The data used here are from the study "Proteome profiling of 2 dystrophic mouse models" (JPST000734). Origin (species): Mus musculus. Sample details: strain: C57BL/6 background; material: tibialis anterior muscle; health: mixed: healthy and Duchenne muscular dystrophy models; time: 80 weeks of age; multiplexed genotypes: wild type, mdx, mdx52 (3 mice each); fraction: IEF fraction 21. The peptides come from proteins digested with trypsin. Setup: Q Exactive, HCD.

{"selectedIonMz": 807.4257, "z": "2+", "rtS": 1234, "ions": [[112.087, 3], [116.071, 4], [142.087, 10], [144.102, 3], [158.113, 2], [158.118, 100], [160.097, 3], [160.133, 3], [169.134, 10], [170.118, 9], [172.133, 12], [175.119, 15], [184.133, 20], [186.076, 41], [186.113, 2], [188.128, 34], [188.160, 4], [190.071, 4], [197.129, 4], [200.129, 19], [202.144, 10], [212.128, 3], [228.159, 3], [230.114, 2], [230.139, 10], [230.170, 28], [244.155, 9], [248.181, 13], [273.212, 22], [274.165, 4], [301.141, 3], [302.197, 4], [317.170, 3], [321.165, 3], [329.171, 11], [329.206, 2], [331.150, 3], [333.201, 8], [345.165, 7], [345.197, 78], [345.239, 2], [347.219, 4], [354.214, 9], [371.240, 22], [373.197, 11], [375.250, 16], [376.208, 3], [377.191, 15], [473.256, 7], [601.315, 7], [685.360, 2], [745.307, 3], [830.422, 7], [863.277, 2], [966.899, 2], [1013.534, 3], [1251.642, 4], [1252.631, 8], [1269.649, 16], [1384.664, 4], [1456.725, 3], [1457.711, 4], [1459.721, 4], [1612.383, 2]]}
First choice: [TMT6plex]-N[Deamidated]QQTQVQGEPVR
Confidence: 0.99
Close rivals: none
Calculated monoisotopic mass: 1612.8372 Da | Mass error: -0.2 ppm | Intensity explained: 31% | Cleavages seen: 7 of 11 | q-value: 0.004 | Protein match: Isoform 3 of Titin (Ttn, A2ASS6-3) | Position in protein: 4228-4239 | Precursor neutral mass: 1612.837 Da | Order not shown by the fragments: T4-Q5, Q7-E9, P10-V11
Peak labels: 112.09 R-NH3 immonium, 175.12 y(1)+, 230.17 tag ion, 345.20 b(1)+, 354.21 y(3)-NH3+, 371.24 y(3)+, 473.26 b(2)+, 601.32 b(3)+, 685.36 y(6)+, 830.42 b(5)+, 1013.53 y(9)+, 1251.64 y(11)-H2O+, 1252.63 y(11)-NH3+, 1269.65 y(11)+